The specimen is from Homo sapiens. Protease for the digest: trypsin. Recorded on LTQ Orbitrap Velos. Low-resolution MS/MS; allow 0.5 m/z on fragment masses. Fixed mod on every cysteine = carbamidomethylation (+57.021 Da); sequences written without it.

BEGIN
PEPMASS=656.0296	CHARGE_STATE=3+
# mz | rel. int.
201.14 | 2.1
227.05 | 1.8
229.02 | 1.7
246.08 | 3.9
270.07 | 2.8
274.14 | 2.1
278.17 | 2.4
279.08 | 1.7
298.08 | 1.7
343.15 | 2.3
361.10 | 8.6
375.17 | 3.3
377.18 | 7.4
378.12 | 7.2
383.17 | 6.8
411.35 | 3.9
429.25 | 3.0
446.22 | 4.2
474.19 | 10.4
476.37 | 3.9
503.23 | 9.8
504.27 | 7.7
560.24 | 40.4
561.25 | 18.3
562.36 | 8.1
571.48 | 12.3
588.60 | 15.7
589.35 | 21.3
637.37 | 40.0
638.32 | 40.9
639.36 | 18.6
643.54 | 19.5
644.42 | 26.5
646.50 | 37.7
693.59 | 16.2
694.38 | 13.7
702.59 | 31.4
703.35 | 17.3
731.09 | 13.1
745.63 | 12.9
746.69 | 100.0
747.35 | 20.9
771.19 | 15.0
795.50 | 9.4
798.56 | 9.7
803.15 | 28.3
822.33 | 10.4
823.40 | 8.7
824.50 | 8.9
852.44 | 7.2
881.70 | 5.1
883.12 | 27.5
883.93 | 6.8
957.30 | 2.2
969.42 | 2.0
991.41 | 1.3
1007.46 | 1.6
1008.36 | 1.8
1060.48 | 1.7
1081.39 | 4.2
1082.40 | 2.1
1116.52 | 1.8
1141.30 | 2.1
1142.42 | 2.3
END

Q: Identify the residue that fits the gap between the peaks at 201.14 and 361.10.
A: Here the gap is 159.96, a match for cysteine (C) with carbamidomethylation with its residue mass of 160.03.

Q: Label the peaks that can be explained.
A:
201.14	b2+
343.15	b3-H2O+
361.10	b3+
474.19	b4+ or b8++
571.48	b5+
746.69	y7+
747.35	y13++

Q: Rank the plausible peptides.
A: {"SLCIPFK[Label:2H(4)]PLCELQPGAK[Label:2H(4)]": "fairly high, 95%"}

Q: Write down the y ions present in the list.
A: y7 and y13.

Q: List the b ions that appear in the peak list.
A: b2, b3 and b5.

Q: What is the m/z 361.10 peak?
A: The peak at m/z 361.10 belongs to b3+, i.e. the first 3 residues (SLC), charge 1+.

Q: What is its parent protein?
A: Bifunctional glutamate/proline--tRNA ligase (EPRS1, P07814), residues 1478 to 1494.